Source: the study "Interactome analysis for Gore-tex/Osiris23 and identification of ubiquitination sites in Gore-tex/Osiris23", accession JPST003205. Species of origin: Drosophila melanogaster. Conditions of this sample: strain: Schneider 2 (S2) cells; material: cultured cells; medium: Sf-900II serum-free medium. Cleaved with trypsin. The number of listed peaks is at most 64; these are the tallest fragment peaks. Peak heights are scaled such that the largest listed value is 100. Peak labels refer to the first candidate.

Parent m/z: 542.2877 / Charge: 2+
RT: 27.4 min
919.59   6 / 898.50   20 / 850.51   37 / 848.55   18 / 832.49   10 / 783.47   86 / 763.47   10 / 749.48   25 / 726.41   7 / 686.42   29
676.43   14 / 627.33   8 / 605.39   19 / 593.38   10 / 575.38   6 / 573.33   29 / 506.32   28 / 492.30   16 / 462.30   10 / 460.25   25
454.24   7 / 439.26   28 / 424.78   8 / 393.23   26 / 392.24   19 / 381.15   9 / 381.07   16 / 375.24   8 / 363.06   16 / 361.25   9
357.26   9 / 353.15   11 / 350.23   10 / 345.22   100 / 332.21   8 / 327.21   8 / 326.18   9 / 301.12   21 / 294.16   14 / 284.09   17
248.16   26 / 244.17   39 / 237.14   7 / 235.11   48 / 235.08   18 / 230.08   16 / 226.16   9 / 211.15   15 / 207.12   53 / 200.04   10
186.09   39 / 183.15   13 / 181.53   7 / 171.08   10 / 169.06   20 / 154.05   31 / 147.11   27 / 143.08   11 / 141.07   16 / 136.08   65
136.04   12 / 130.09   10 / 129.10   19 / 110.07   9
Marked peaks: 147.11 (y1 +K), 248.16 (y2 +T), 345.22 (y3 +P), 460.25 (y4 +D), 573.33 (y5 +L), 686.42 (y6 +L), 783.47 (y7 +P), 392.24 (y7 2+), 898.50 (y8 +D), 186.09 (b2 +AN), 301.12 (b3 +D), 129.10 (y1-H2O), 130.09 (y1-NH3), 327.21 (y3-H2O), 169.06 (b2-NH3), 284.09 (b3-NH3), 381.15 (b4-NH3), 326.18 (internal DPL), 439.26 (internal DPLL)
Assignment: ANDPLLDPTK
Chance of being right: 99%
Molecular formula: C47H78N12O17; Calculated monoisotopic mass: 1082.5608 Da; Precursor mass error: +0.1 ppm; Matched intensity: 42%; Bonds covered: 8 of 9; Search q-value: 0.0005; From protein: Eukaryotic translation initiation factor 3 subunit G-1 (eIF3g1, Q9W4X7); Taxon: Drosophila melanogaster; Neutral mass: 1082.561 Da; Order taken from the database: A1-N2
Probably mixed in: YAVGVHVLPK [z=2] - 235.11 (b2), 244.17 (y2), 357.26 (y3), 593.38 (y5), 627.33 (b6), 726.41 (b7), 749.48 (y7), 848.55 (y8), 919.59 (y9)